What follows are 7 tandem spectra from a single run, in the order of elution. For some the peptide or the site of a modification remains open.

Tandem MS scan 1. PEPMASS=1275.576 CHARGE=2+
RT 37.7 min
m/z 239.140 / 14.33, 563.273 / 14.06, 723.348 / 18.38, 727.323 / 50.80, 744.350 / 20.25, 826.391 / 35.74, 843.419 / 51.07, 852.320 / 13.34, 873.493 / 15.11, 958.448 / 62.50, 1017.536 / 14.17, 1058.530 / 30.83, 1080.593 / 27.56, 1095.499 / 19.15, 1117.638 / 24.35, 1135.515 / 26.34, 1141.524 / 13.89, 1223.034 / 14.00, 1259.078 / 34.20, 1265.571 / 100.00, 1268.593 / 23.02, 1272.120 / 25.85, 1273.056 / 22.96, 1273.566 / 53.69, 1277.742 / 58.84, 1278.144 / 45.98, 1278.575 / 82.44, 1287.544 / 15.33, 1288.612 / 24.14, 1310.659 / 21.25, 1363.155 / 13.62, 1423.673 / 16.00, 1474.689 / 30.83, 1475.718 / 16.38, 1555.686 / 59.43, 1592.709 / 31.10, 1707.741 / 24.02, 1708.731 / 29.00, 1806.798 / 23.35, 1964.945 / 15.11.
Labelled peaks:
563.273	y5
1592.709	y16
1707.741	y17 +D
1806.798	y18 +V
744.350	b7
843.419	b8 +V
958.448	b9 +D
727.323	b7-NH3
826.391	b8-NH3
1423.673	b14-H2O
1708.731	y17 isotope
Assignment: QSTQEAVVDPDVTATSN[Deamidated]GDASAETR, low, 45% / another sequence or form, low, 55%
Measured neutral mass: 2549.137 Da

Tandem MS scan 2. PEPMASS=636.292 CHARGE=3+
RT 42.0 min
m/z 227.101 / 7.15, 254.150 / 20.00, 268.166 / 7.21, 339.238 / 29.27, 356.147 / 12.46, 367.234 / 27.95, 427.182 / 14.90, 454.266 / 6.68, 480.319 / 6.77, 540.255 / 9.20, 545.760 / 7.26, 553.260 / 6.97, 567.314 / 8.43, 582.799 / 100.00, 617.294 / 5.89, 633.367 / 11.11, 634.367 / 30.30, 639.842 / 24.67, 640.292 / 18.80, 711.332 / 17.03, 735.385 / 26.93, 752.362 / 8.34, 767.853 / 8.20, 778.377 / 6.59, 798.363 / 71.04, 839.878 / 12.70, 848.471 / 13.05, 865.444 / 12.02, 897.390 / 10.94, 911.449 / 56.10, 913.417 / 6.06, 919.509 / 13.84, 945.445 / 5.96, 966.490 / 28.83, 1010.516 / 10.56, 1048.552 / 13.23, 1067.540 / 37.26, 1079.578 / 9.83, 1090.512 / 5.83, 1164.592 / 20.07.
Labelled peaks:
1090.512	y9
545.760	y9^2+
767.853	y13^2+
839.878	y15^2+ +GS
897.390	y16^2+ +N[Deamidated]
356.147	b4-NH3
Assignment: LN[Deamidated]GSESDIGSWGHEYVR, medium, 70% / another sequence or form, very low, 30%
Measured neutral mass: 1905.854 Da

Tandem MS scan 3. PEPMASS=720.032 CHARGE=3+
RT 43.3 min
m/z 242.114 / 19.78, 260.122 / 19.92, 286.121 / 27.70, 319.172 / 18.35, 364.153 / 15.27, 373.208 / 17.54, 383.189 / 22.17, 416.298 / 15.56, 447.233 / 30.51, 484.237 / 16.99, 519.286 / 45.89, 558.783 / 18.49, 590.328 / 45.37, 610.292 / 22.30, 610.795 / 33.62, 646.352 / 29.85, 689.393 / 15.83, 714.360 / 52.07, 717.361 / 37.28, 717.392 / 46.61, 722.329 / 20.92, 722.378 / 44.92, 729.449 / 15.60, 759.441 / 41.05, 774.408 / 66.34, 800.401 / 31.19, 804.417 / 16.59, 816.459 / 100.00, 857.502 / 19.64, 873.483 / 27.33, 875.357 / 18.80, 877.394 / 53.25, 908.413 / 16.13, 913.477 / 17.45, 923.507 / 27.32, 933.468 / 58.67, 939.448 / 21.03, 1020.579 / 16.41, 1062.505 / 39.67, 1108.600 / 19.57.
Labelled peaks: none made
Assignment: none found
Measured neutral mass: 2157.074 Da

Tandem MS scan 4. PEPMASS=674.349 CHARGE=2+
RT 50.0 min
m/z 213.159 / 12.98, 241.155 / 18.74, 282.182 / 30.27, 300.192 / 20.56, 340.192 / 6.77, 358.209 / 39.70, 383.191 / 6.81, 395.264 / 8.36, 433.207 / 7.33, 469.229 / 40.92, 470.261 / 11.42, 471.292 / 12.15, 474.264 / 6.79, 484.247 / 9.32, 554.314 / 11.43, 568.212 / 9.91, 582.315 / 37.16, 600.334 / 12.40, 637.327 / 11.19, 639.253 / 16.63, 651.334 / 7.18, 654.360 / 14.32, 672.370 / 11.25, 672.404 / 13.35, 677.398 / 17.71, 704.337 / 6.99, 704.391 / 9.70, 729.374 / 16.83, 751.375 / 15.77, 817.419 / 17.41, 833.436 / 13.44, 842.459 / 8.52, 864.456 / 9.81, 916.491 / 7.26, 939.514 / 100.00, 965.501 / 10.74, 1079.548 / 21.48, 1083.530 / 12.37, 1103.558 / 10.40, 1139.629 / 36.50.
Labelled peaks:
474.264	y4
637.327	y5 +Y
751.375	y6 +N
864.456	y7 +L
965.501	y8 +T
1079.548	y9 +N
383.191	b3 +[Delta:H(2)C(2)]-LEN
484.247	b4 +T
241.155	a2
Assignment: [Delta:H(2)C(2)]-LENTLNYGLER, fairly high, 85% / another sequence or form, very low, 15%
Modifications: an acetaldehyde adduct on the N-terminus
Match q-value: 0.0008
Measured neutral mass: 1346.683 Da

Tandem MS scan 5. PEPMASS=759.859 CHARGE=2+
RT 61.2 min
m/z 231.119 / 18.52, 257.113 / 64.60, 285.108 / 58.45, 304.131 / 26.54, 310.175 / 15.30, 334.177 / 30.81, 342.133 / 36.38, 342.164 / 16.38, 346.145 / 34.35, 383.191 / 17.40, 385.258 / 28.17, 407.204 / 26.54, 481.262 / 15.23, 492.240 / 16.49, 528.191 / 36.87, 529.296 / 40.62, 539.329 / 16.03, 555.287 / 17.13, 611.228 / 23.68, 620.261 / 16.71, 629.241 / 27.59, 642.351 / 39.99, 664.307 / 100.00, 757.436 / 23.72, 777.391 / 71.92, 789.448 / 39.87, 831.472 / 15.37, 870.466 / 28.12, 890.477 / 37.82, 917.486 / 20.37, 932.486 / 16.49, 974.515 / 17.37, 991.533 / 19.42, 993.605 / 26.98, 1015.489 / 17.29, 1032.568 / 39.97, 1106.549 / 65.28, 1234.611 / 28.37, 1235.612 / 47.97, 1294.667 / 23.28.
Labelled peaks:
407.204	y3 +MTR
664.307	y5 +EQ
777.391	y6 +I
890.477	y7 +L
991.533	y8 +T
1106.549	y9 +D
1234.611	y11 +GA
285.108	b2 +[Delta:H(2)C(2)]-EE
342.133	b3 +G
528.191	b5 +AD
629.241	b6 +T
611.228	b6-H2O
257.113	a2
Assignment: [Delta:H(2)C(2)]-EEGADTLIEQMTR, fairly high, 90%
Modifications: an acetaldehyde adduct on the N-terminus
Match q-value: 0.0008
Measured neutral mass: 1517.703 Da

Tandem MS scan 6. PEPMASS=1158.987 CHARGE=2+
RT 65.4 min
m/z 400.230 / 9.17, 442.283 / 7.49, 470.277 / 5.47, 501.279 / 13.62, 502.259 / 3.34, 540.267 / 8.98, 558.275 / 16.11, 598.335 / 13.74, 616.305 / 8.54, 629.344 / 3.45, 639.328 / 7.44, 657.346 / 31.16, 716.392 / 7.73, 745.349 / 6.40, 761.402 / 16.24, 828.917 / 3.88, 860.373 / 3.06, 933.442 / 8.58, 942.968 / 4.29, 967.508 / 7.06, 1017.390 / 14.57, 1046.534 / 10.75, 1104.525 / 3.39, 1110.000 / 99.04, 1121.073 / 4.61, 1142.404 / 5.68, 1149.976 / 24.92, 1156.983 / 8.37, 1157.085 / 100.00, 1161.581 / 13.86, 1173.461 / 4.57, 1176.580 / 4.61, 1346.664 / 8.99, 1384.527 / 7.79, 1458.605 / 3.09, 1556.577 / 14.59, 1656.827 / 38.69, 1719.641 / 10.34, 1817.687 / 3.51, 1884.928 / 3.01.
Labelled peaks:
400.230	y4
501.279	y5 +T
616.305	y6 +D
745.349	y7 +E
860.373	y8 +D
1142.404	y10 +S[Phospho]D
1384.527	y12 +IE
1556.577	y14 +GD
1719.641	y15 +Y
1017.390	y17^2+ +WQ
470.277	b4
598.335	b5 +Q
761.402	b6 +Y
933.442	b8 +GD
1046.534	b9 +I
1173.461	y11-H3PO4
1458.605	y14-H3PO4
442.283	a4
1110.000	prec-H3PO4^2+
1149.976	prec-H2O^2+
Assignment: IGIWQYGDIES[Phospho]DDEDTGPAR, high, 98%
Modifications: phosphorylation on S11
Formula: C96H142N25O40P
Measured neutral mass: 2315.959 Da

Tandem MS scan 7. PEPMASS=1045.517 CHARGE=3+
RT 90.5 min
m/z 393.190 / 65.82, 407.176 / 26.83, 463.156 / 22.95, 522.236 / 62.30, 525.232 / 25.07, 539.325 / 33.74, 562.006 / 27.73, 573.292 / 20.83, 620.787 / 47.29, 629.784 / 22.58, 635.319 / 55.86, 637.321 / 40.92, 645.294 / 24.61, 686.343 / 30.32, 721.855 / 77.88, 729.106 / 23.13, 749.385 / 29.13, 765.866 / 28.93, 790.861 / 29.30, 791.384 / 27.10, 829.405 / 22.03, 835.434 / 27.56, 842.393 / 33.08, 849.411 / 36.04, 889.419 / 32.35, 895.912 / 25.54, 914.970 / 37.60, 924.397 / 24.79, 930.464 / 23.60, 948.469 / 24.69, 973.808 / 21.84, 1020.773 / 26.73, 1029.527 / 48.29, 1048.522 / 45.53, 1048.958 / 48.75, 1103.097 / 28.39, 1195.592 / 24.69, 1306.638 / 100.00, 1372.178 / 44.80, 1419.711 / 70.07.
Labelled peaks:
393.190	y3 +SMR
522.236	y4 +E
635.319	y5 +L
835.434	y7 +SL
1306.638	y11
1419.711	y12 +L
629.784	b11^2+
686.343	b12^2+ +I
721.855	b13^2+ +A
914.970	b17^2+
645.294	y11-NH3^2+
930.464	y17-NH3^2+
620.787	b11-H2O^2+
849.411	b16-H2O^2+
Assignment: [Acetyl]-SHGM[Oxidation]APLYETLIASSVLDLDQSLLESMR, very low, 30% / another sequence or form, medium, 70%
Measured neutral mass: 3133.529 Da

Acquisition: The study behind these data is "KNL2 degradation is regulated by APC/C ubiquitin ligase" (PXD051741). The sample was prepared from Arabidopsis thaliana. Sample details: extract: IgG bead affinity purification, in-gel tryptic digest. Enzyme used for proteolysis: trypsin. For these measurements the instrument was maXis.